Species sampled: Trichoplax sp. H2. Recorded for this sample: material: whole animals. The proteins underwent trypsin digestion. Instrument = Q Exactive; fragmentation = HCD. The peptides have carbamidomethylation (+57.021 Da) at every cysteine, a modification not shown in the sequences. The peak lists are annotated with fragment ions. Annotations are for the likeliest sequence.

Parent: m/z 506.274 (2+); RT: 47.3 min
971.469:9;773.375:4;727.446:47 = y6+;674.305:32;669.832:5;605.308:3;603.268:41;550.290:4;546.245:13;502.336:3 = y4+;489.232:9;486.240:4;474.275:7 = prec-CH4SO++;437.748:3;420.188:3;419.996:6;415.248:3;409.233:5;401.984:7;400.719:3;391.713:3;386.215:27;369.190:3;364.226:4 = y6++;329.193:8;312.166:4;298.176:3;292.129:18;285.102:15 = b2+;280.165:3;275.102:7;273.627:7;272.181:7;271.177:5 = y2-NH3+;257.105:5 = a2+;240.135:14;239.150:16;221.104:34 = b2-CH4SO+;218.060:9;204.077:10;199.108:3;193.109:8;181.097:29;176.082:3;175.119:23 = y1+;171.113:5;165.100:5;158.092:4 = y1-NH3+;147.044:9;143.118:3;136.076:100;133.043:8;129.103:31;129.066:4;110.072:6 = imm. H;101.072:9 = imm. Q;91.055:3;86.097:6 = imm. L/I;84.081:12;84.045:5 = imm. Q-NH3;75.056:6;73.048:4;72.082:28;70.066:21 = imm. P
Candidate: M[+15.9949]HPQTIIR - 85%
Share of listed intensity explained: 26%; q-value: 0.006; Protein match: T-complex protein 1 subunit beta (TRIADDRAFT_61824, B3SC24); Position in protein: 136-143; Precursor neutral mass: 1010.533 Da; Order taken from the database: M1-H2, P3-Q4, T5-I7
Probably co-isolated: YQQKPTVAGCGPGR, charge 3, m/z 506.92; its peaks: b2+ = 292.129, y3+ = 329.193, y4+ = 386.215, b3+ = 420.188, y5+ = 546.245, y6+ = 603.268, y7+ = 674.305, y8+ = 773.375, y10+ = 971.469